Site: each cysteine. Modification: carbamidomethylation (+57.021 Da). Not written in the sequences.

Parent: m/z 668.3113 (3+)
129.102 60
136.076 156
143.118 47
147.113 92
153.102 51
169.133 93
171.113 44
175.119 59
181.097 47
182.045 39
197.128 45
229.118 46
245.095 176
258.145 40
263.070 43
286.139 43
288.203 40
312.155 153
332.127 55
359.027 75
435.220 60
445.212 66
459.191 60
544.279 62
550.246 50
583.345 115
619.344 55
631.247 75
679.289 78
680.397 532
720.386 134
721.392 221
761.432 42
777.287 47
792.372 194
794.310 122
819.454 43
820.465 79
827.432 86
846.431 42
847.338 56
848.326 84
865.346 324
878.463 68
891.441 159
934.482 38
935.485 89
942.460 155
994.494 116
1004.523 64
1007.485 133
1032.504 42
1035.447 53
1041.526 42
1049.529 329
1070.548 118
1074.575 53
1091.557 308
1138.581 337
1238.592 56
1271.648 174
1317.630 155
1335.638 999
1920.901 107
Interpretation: QHDSYYAPVDM(+15.99)PPPLEK 0.99
Modified residues: oxidation on M11
Elemental formula: C90H131N21O29S
Error: -1.1 ppm
Intensity explained: 34%
Cleavages seen: 9 of 16
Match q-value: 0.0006
Measured neutral mass: 2001.912 Da
Fragment assignments:
147.113 → y1
583.345 → y5
680.397 → y6
827.432 → y7
942.460 → y8
1041.526 → y9
1138.581 → y10
631.247 → b5
794.310 → b6
865.346 → b7
129.102 → y1-H2O
258.145 → y2-H2O
878.463 → y8-CH4SO
777.287 → b6-NH3
847.338 → b7-H2O
848.326 → b7-NH3
312.155 → PVD internal
459.191 → PVDM(+15.99) internal
136.076 → Y immonium

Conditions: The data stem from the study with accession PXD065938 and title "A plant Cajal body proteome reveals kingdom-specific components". Origin (species): Nicotiana benthamiana. Sample conditions: material: leaf nuclear fractions and isolated Cajal bodies; extract: fluorescence-activated sorted nuclei and particles, crosslink reversed; method: label-free, Orbitrap Exploris 480, top20 HCD; pooled peak list. Proteolytic enzyme: trypsin. Fragments with a clear isotope pattern were recalculated as singly charged ions.